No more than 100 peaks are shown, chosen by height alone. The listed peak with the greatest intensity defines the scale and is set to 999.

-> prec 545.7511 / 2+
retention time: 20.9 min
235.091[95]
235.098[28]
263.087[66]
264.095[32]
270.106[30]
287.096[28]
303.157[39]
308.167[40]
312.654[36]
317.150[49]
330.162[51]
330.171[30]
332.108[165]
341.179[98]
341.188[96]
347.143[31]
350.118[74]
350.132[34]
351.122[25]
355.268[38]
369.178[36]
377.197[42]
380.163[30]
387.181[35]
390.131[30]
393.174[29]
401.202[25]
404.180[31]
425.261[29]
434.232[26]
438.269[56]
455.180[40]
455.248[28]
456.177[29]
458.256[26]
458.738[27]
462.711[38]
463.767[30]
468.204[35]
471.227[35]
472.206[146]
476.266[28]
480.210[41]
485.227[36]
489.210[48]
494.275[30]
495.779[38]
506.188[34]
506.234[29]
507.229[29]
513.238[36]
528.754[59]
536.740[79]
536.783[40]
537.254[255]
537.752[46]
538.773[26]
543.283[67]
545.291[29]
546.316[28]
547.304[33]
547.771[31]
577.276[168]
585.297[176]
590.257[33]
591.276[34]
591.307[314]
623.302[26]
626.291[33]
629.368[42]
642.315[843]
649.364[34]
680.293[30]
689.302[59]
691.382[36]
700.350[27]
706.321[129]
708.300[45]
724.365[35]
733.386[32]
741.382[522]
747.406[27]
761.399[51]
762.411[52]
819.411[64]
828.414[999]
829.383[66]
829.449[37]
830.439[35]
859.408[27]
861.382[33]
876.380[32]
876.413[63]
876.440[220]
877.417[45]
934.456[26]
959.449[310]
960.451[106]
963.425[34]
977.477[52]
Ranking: {"MMSVGLHC[+57.0215]R": 0.99}
Modified residues: carbamidomethylation on C8
Formula: C43H75N15O12S3
Precursor error: -0.5 ppm
Bonds covered: 6 of 8
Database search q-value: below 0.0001
Protein match: Chitooligosaccharide deacetylase (CCNA_02688, A0A0H3CB99)
Position in protein: 249-257
Species: Caulobacter vibrioides
Annotation: a2 = 235.091; b2 = 263.087; b3-H2O = 332.108; b3 = 350.118; b3 13C = 351.122; y3-NH3 = 455.180; GLHC[+57.0215] internal = 468.204; y8-H2O^2+ = 471.227; y3 = 472.206; precursor-H2O^2+ = 536.740; y4 = 585.297; y5 = 642.315; y6-NH3 = 724.365; y6 = 741.382; y7 = 828.414; y8 = 959.449; y8 13C = 960.451

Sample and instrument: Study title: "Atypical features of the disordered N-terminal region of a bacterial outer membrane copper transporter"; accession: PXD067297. The analysed material came from Caulobacter vibrioides NA1000. Recorded for this sample: strain: NA1000; medium: PYE. Digestion of the proteins employed trypsin. The spectra were recorded on timsTOF Pro.